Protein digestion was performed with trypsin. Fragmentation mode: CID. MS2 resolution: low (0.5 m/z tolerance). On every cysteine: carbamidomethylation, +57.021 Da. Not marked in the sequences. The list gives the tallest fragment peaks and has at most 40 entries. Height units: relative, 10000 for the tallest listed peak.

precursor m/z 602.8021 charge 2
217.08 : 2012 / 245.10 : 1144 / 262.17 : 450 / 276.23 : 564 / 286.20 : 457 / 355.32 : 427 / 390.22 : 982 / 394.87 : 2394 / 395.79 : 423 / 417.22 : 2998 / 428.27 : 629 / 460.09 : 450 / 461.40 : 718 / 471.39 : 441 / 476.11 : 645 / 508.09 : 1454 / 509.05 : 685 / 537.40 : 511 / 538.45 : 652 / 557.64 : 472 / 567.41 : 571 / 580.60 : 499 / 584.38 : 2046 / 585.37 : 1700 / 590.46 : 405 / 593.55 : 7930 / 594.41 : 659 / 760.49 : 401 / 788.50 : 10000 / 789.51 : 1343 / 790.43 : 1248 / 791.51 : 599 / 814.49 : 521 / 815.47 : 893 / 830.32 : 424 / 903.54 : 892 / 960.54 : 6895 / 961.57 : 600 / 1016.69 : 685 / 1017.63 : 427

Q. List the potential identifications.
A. MIGDPSQTISR [almost certain, 99%]

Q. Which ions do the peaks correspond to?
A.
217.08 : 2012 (a2) / 245.10 : 1144 (b2) / 262.17 : 450 (y2) / 276.23 : 564 (n/a) / 286.20 : 457 (n/a) / 355.32 : 427 (n/a) / 390.22 : 982 (n/a) / 394.87 : 2394 (y7++) / 395.79 : 423 (n/a) / 417.22 : 2998 (b4) / 428.27 : 629 (n/a) / 460.09 : 450 (n/a) / 461.40 : 718 (n/a) / 471.39 : 441 (n/a) / 476.11 : 645 (n/a) / 508.09 : 1454 (n/a) / 509.05 : 685 (n/a) / 537.40 : 511 (y10++) / 538.45 : 652 (n/a) / 557.64 : 472 (n/a) / 567.41 : 571 (n/a) / 580.60 : 499 (n/a) / 584.38 : 2046 (n/a) / 585.37 : 1700 (n/a) / 590.46 : 405 (n/a) / 593.55 : 7930 (precursor-H2O++) / 594.41 : 659 (n/a) / 760.49 : 401 (n/a) / 788.50 : 10000 (y7) / 789.51 : 1343 (y7 M+1) / 790.43 : 1248 (n/a) / 791.51 : 599 (n/a) / 814.49 : 521 (n/a) / 815.47 : 893 (n/a) / 830.32 : 424 (b8) / 903.54 : 892 (y8) / 960.54 : 6895 (y9) / 961.57 : 600 (y9 M+1) / 1016.69 : 685 (n/a) / 1017.63 : 427 (n/a)

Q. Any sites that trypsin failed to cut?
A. Zero.

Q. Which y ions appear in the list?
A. y2, y7, y8, y9 and y10.

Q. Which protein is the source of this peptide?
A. Alkyl hydroperoxide reductase C (ahpC, P80239), residues 96 to 106.